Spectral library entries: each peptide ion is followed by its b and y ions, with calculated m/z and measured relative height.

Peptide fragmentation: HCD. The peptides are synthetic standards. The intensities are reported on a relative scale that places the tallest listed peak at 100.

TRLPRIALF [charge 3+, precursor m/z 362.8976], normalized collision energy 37
166.086 59 y1
258.156 9 b2
312.701 100 b5 2+
371.240 11 b3
404.761 33 b7 2+
461.303 3 b8 2+
737.478 3 b6
808.515 9 b7

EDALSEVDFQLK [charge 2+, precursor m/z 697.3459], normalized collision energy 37
147.113 16 y1
245.077 100 b2
260.197 28 y2
316.114 69 b3
388.255 21 y3
429.198 1 b4
516.230 1 b5
535.324 48 y4
650.351 36 y5
749.419 35 y6
878.462 23 y7
965.494 75 y8
1078.578 11 y9
1149.615 5 y10

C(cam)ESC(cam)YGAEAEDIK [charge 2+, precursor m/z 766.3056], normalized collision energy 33
147.113 24 y1
260.197 42 y2
290.081 100 b2
375.224 25 y3
377.113 56 b3
504.266 20 y4
537.143 9 b4
575.304 37 y5
578.253 6 y10 2+
700.207 3 b5
704.346 24 y6
775.383 19 y7
828.265 2 b7
832.405 91 y8
957.308 2 b8
995.468 52 y9
1028.345 1 b9
1155.499 22 y10
1242.531 59 y11
1272.414 1 b11
1371.573 5 y12